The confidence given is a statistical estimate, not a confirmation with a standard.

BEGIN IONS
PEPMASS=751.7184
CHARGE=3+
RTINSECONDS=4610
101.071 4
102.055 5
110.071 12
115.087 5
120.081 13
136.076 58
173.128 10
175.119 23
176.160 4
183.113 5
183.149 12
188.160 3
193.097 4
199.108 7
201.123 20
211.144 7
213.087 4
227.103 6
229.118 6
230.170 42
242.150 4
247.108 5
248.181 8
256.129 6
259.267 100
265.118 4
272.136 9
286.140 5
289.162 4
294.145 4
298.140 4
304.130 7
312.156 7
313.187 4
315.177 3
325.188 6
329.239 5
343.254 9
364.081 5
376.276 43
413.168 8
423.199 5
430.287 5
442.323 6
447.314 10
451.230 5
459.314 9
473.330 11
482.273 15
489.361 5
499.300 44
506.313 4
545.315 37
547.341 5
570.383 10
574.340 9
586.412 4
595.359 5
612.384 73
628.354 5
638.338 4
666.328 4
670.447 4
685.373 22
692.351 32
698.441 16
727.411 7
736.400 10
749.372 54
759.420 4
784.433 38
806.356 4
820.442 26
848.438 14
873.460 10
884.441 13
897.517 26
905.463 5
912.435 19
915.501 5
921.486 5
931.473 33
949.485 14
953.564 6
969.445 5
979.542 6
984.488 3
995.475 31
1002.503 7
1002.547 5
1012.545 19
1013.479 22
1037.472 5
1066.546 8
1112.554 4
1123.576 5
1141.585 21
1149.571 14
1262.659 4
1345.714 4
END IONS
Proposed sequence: (+229.16)-LSDM(+15.99)GYTVEDLGDIPINR [90%]
Monoisotopic mass: 2252.1198 Da | Mass error: +6.0 ppm | Explained intensity: 58% | Bonds covered: 16 of 17 | Neutral mass: 2252.133 Da | Residues whose order the peaks leave open: P15-I16
Fragment ions: 175.119 (y1); 289.162 (y2); 499.300 (y4); 612.384 (y5); 727.411 (y6); 784.433 (y7); 897.517 (y8); 1012.545 (y9); 1141.585 (y10); 343.254 (b1); 430.287 (b2); 545.315 (b3); 692.351 (b4); 749.372 (b5); 912.435 (b6); 1013.479 (b7); 1112.554 (b8); 272.136 (y2-NH3); 482.273 (y4-NH3); 595.359 (y5-NH3); 1123.576 (y10-H2O); 628.354 (b4-CH4SO); 685.373 (b5-CH4SO); 848.438 (b6-CH4SO); 949.485 (b7-CH4SO); 995.475 (b7-H2O); 884.441 (a6); 173.128 (internal-TV-CO); 183.113 (internal-TV-H2O); 183.149 (internal-IP-CO); 201.123 (internal-TV); 211.144 (internal-IP); 229.118 (internal-VE); 247.108 (internal-YT-H2O); 265.118 (internal-YT); 286.140 (internal-DLG); 325.188 (internal-PIN); 102.055 (imm E); 136.076 (imm Y); 230.170 (whole tag)

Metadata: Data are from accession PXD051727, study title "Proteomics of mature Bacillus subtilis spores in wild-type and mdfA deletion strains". The material is from Bacillus subtilis PY79. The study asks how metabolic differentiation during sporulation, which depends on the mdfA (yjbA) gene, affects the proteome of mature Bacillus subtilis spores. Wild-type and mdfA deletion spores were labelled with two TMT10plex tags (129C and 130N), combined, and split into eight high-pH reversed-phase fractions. Experimental condition: strain: PY79; material: mature spores; extract: high pH reversed-phase peptide fraction; fraction: 2. Protease used: trypsin. Mass spectrometer: Orbitrap Fusion.